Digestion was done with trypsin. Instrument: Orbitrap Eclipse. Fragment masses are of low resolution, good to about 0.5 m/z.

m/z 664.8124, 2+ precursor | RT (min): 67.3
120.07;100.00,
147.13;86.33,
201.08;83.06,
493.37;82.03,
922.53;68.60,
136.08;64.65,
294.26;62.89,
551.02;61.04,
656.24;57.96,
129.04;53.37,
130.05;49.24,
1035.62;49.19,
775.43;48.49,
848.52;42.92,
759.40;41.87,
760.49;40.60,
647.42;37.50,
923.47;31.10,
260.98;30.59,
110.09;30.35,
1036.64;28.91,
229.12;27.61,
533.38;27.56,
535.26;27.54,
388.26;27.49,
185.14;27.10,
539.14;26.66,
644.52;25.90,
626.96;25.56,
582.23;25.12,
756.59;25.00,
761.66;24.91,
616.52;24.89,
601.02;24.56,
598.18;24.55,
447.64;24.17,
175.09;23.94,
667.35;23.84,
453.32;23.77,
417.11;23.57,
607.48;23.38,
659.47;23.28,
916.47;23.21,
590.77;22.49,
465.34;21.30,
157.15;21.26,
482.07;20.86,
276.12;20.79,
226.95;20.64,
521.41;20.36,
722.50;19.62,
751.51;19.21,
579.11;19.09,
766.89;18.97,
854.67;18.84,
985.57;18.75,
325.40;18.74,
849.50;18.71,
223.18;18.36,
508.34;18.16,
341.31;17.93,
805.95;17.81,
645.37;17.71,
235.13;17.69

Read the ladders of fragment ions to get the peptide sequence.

The precursor at m/z 664.8124 with charge 2+ has a neutral mass of 1327.610 Da.

y ladder, read from the C-terminal end, beginning with water plus a proton (19.018):
y1 147.13: +128.11 = K/Q
y2 294.26: +147.13 = F
y? 848.52: +554.26 = an unresolved gap
y? 985.57: +137.05 = H
Spacing between the final y ion and MH+: 343.05 = an unresolved gap

b ladder, read from the N-terminal end, beginning with a proton (1.007):
b2 229.12: +228.11 = a gap consistent with D + L/I, or E + V, or M + P, or N + N
b? 644.52: +415.40 = an unresolved gap
b? 759.40: +114.88 = D
b? 922.53: +163.13 = Y
b? 1035.62: +113.09 = L/I
The gap from the last b ion to the whole peptide (MH+, less water) is 274.99, which corresponds to a gap consistent with C(+57.02) + D, or F + K/Q, or K/Q + M(+15.99)

b 229.12 plus y 985.57 differs from the neutral mass plus two protons by 114.93 = D
b 644.52 plus y 848.52 differs from the neutral mass plus two protons by 163.42 = Y

So far the sequence reads [228.11]DHYDYLF(K/Q), with masses in place of the unread parts. Leu and Ile weigh the same, so both are written L.

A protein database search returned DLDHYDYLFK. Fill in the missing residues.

DL weighs 228.111, for the gap of 228.11.
Total: 1327.608 Da calculated, 1327.610 Da from the precursor.

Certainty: 0.99
Peak identities:
110.09  Imm-H
120.07  Imm-F
129.04  y1-H2O
136.08  Imm-Y
147.13  y1
201.08  a2
229.12  b2
294.26  y2
453.32  a4
493.37  y7^2+
551.02  y8^2+
607.48  y9^2+
644.52  b5
656.24  parent-H2O^2+
667.35  y5-H2O
759.40  b6
848.52  y6
849.50  y6 isotope
922.53  b7
923.47  b7 isotope
985.57  y7
1035.62  b8
1036.64  b8 isotope